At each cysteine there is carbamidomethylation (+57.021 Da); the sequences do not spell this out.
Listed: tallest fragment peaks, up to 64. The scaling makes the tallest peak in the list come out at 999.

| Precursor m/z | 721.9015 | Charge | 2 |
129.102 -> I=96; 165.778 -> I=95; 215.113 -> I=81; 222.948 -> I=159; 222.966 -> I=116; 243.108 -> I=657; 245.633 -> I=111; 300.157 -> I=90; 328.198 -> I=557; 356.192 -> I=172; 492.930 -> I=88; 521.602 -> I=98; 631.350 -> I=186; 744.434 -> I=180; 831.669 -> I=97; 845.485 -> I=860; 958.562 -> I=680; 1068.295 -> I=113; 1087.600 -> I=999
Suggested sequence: GGAGIEITIEQARK
P(correct): 90%
Chemical formula: C61H107N19O21
From protein: Uncharacterized protein (NVIE_004620, A0A060HN56)
Location: 39-52
Taxon: Nitrososphaera viennensis
Fragment ions: 129.10 = y1-H2O, 215.11 = a4, 243.11 = b4, 300.16 = GIE internal, 328.20 = a5, 356.19 = b5, 631.35 = y5, 744.43 = y6, 845.49 = y7, 958.56 = y8, 1087.60 = y9

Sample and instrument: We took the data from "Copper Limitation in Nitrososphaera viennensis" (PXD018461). The material is from Nitrososphaera viennensis EN76. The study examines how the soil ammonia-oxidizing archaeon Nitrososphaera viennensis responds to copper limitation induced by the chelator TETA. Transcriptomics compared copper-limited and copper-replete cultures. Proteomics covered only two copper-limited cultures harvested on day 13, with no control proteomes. Sample details: strain: EN76; material: cells; treatment: copper limitation (TETA chelator); time: 13 days; extract: TRIzol protein extract. Peptides were generated by digestion with trypsin. Instrument of acquisition: Q Exactive Plus. The peak lists were processed by MaxQuant, which moves fragments of known charge to their 1+ m/z.